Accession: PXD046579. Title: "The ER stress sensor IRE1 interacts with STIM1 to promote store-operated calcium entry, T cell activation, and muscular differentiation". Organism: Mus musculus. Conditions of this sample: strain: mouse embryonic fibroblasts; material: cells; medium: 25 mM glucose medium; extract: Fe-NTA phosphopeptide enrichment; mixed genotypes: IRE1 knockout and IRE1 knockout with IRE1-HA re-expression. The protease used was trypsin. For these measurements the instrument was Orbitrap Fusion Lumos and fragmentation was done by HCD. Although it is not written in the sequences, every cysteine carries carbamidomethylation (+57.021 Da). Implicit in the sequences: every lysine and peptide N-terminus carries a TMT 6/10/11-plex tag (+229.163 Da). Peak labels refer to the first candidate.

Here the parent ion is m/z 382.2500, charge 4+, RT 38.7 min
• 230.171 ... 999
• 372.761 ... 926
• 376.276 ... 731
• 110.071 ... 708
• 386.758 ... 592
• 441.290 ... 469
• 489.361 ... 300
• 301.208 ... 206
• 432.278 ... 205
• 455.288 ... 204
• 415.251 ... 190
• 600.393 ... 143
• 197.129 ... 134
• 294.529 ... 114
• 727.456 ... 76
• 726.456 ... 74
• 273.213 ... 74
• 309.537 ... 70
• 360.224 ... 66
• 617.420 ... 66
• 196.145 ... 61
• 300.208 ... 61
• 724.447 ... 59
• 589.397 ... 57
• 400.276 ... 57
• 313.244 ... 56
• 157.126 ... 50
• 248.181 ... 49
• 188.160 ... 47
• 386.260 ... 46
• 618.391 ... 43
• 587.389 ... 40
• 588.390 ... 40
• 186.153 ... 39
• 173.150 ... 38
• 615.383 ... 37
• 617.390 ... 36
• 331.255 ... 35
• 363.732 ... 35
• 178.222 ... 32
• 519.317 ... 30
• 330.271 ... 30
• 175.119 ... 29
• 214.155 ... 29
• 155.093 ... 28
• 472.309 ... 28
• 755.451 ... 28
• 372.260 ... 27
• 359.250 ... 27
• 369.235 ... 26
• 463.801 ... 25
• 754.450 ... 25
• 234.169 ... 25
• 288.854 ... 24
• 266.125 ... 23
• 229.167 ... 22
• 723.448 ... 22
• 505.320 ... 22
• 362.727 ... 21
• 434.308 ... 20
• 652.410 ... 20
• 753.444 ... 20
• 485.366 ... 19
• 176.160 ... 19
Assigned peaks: 110.071 = imm(H), 230.171 = tag ion, 266.125 = internal HQ, 273.213 = a1, 301.208 = b1, 359.250 = y1-NH3, 376.276 = y1, 386.758 = b3^2+, 415.251 = b2, 455.288 = b4^2+, 472.309 = internal NK, 489.361 = y2, 519.317 = b5^2+, 600.393 = y3-NH3, 617.420 = y3
Peptide: ANKHQIK, probability 0.99
Molecular formula: C60[13C]12H123N16[15N]3O16 | Monoisotopic mass: 1524.9709 Da | Precursor error: +0.0 ppm | Matched intensity: 55% | Backbone bonds with an ion: 6 of 6 | Precursor neutral mass: 1524.971 Da | Order not shown by the fragments: none